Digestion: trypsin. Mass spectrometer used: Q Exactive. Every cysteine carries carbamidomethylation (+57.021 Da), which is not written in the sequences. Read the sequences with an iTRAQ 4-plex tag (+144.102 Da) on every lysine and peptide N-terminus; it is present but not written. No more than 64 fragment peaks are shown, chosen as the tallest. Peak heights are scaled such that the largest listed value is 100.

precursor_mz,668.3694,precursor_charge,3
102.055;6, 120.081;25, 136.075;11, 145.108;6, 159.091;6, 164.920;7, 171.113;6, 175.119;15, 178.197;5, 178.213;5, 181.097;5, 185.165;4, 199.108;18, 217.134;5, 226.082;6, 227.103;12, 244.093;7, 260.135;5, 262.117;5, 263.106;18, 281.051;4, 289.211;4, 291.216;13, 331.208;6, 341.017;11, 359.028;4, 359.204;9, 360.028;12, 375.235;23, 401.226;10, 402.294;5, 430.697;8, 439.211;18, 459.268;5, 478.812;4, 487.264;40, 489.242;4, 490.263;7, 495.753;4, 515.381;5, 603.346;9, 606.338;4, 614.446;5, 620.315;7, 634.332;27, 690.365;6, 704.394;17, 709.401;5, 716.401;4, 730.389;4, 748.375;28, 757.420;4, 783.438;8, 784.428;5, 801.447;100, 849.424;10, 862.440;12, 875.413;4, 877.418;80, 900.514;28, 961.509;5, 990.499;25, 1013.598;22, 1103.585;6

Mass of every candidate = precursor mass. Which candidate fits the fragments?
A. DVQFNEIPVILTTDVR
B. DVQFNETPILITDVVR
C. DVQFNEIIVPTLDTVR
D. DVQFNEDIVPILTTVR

(C)
Matches among the b and y ions: 11 for A, 7 for B, 17 for C and 8 for D.

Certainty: confident
Interpreted peaks:
102.06	imm E
120.08	imm F
145.11	intact tag
171.11	internal PT-CO
175.12	y1
181.10	internal PT-H2O
199.11	internal PT
226.08	internal NE-H2O
244.09	internal NE
260.14	b1
262.12	internal FN
331.21	a2
359.20	b2
375.24	y3
401.23	y7++
459.27	a3
487.26	b3
489.24	internal VQFN
490.26	y4
603.35	y5
606.34	a4
634.33	b4
704.39	y6
748.38	b5
783.44	y7-H2O
801.45	y7
849.42	a6
877.42	b6
900.51	y8
990.50	b7
1013.60	y9
1103.59	b8